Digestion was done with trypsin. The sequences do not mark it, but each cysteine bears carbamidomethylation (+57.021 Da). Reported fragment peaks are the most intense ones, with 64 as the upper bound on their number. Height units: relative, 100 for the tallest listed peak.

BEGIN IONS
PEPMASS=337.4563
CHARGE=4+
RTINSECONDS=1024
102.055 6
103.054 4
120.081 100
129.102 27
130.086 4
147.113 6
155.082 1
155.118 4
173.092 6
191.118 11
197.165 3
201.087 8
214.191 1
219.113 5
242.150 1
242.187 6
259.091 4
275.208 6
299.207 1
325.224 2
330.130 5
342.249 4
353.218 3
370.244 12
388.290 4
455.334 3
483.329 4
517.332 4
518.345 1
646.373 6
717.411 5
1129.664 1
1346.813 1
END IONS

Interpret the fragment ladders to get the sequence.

Precursor m/z 337.4563 at 4+ works out to 1345.796 Da neutral mass.

Reading from the C-terminal end, the y series starts at water plus a proton (19.018):
y1 147.113: +128.095 = K
y2 275.208: +128.095 = K
y3 388.290: +113.082 = L/I
y4 517.332: +129.042 = E
y5 646.373: +129.041 = E
y6 717.411: +71.038 = A
Delta mass, final y ion to intact peptide (MH+): 629.39 = a stretch of undetermined residues

b ladder, starting at 1.007 for a proton, read from the N-terminus:
b2 242.187: +241.180 = maybe K + L/I; order not shown
b3 299.207: +57.020 = G
b4 370.244: +71.037 = A
b5 483.329: +113.085 = L/I

From b 483.329, y 717.411 and the neutral mass: 147.07 = F

Together the steps give <gap 241.180>GALFAEELKK, with each open stretch written as its mass. L stands for leucine or isoleucine, which have the same mass.

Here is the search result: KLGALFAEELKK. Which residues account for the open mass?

The gap of 241.180 is KL, calculated 241.179.
The whole peptide comes to 1345.797 Da, against 1345.796 measured.

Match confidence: 99%
Assignments: 102.06: E immonium, 120.08: F immonium, 129.10: y1-H2O, 130.09: y1-NH3, 147.11: y1, 173.09: int AE-CO, 191.12: int FA-CO, 201.09: int AE, 214.19: a2, 219.11: int FA, 242.15: int LGA, 242.19: b2, 259.09: int EE, 275.21: y2, 299.21: b3, 330.13: int AEE, 342.25: a4, 353.22: b4-NH3, 370.24: b4, 388.29: y3, 455.33: a5, 483.33: b5, 517.33: y4, 646.37: y5, 717.41: y6